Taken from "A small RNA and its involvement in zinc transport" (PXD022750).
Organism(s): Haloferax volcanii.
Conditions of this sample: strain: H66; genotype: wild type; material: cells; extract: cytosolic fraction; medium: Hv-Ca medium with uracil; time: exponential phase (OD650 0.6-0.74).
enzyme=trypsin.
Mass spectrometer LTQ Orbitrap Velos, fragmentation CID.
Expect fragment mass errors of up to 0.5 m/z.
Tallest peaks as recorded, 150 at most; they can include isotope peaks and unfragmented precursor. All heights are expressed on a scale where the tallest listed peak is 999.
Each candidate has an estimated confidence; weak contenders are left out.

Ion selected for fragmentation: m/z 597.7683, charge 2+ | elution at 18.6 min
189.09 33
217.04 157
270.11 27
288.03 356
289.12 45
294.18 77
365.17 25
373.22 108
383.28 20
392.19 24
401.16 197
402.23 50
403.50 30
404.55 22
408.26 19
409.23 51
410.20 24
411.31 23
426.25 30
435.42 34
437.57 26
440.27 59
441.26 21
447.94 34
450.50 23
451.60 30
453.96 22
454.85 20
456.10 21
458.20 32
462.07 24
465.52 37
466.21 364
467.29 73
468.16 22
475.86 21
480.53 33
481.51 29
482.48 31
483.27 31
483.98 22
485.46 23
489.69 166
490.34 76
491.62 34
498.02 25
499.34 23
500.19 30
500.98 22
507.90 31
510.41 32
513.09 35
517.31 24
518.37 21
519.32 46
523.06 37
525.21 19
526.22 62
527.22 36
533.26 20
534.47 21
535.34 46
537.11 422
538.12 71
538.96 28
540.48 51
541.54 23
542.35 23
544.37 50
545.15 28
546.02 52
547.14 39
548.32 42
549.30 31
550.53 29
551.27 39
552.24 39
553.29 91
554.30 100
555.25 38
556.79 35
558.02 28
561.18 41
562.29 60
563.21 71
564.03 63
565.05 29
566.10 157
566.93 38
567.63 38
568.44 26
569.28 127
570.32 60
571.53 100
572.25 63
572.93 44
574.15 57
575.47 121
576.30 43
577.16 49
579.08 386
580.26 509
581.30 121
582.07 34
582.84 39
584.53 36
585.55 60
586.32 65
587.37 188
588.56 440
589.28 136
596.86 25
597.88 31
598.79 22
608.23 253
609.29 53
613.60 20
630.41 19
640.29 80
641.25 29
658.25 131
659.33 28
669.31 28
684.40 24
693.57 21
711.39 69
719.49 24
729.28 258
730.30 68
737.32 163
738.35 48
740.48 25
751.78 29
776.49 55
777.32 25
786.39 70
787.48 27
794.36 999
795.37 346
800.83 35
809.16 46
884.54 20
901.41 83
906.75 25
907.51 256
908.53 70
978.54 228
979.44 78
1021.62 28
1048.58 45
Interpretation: SEALGEAAGDM(ox)K, very high, 99%
Modifications: oxidation on M11
Precursor mass error: -1.1 ppm
Protein match: Citrate synthase (citZ, D4GS06)
Precursor neutral mass: 1193.522 Da
Residues the ladder does not order: M11-K12
Annotated peaks: 189.09 (a2); 217.04 (b2); 270.11 (b3-H2O); 288.03 (b3); 294.18 (y2); 373.22 (a4); 401.16 (b4); 402.23 (b4 iso1); 409.23 (y3); 440.27 (b5-H2O); 441.26 (b5-H2O iso1); 458.20 (b5); 466.21 (y4); 467.29 (y4 iso1); 489.69 (y10++); 537.11 (y5); 538.12 (y5 iso1); 554.30 (y11++); 569.28 (b6-H2O); 570.32 (b6-H2O iso1); 587.37 (b6); 588.56 (prec-H2O++); 608.23 (y6); 609.29 (y6 iso1); 640.29 (b7-H2O); 641.25 (b7-H2O iso1); 658.25 (b7); 659.33 (b7 iso1); 729.28 (b8); 730.30 (b8 iso1); 737.32 (y7); 738.35 (y7 iso1); 786.39 (b9); 787.48 (b9 iso1); 794.36 (y8); 795.37 (y8 iso1); 901.41 (b10); 907.51 (y9); 908.53 (y9 iso1); 978.54 (y10); 979.44 (y10 iso1)